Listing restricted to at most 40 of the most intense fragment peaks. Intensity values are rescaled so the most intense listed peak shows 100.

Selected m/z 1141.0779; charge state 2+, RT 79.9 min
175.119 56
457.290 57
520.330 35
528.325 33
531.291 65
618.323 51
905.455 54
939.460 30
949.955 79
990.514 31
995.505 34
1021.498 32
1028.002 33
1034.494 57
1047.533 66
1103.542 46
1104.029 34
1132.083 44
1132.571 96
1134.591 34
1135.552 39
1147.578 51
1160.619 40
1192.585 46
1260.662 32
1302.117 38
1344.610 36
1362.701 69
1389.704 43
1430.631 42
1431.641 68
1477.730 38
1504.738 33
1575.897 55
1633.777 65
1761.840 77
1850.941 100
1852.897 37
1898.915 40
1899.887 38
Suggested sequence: IIGVHQEDELLEC[+71.0371]LSPATSR
Assignment confidence: very strong
Modified residues: propionamide on C13
Elemental formula: C97H161N27O34S
Calculated mass: 2280.1420 Da
Mass error: -0.3 ppm
Explained intensity: 50%
Bond coverage: 13 of 19
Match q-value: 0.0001
Species: Homo sapiens
Order not fixed by the main ion series: G3-V4, C13-L14, P16-S19
Explained peaks: 175.119: y1, 520.330: b5, 531.291: y5, 618.323: y6, 905.455: y8, 949.955: y16^2+, 1021.498: b9, 1028.002: y18^2+, 1034.494: y9, 1132.083: p-H2O^2+, 1132.571: p-NH3^2+, 1134.591: b10, 1147.578: y10, 1260.662: y11, 1389.704: y12, 1504.738: y13, 1633.777: y14, 1761.840: y15, 1898.915: y16

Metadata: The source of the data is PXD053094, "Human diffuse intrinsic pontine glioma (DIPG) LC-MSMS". Taxonomy: Homo sapiens. Sample details: material: anti-Flag immunoprecipitate from whole-cell lysate; extract: Flag affinity pull-down, SDS-PAGE gel bands. The proteins were cleaved with trypsin. Spectra were recorded on Q Exactive HF using HCD fragmentation.